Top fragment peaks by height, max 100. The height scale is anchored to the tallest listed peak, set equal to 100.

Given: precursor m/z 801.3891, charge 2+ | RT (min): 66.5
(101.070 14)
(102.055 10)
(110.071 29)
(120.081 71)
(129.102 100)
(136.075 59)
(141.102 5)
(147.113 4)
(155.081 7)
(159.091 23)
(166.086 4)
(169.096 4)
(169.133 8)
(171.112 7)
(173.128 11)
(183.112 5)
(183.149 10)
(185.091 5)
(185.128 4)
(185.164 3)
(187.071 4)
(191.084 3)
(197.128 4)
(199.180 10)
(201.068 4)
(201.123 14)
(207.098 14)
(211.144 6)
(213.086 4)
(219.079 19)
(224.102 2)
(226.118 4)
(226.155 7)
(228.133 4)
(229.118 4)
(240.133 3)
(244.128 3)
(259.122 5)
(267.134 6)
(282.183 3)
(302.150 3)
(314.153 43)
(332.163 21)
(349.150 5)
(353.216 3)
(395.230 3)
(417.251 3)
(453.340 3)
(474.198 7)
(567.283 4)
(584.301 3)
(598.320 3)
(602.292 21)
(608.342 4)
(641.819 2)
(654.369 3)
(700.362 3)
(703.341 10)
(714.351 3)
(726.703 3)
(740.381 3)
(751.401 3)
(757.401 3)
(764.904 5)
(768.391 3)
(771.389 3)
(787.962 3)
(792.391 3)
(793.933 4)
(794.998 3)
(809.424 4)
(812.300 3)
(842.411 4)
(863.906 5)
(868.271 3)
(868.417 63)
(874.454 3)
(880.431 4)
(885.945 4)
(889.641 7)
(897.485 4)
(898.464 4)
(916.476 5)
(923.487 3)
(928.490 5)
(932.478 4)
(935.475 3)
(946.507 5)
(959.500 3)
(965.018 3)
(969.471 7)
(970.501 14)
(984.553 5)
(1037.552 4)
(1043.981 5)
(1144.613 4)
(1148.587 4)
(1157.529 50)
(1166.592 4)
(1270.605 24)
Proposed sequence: MSILGMTPGFGDKTF
Confidence in the match: very high, 99%
Modified residues: none
Monoisotopic mass: 1600.7629 Da
Bond coverage: 10 of 14
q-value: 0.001
Protein match: Glutamate dehydrogenase 1, mitochondrial (Glud1, P26443)
Species: Mus musculus
Neutral mass: 1600.764 Da
Peak labels: y1 166.09, y2 267.13, y3 395.23, y5 567.28, y6 714.35, y8 868.42, y9 969.47, y11 1157.53, y12 1270.61, b2 219.08, b3 332.16, b2-H2O 201.07, b3-H2O 314.15, a2 191.08, parent-H2O^2 792.39, int. LGM 302.15, int. PGFGD 474.20, int. PGFGDK 602.29, Imm-F 120.08

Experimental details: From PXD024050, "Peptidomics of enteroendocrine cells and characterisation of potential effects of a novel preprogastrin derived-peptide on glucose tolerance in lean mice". The sample was obtained from Mus musculus. Digestion: none; peptides measured without protease treatment. What were the spectra measured on? Q Exactive.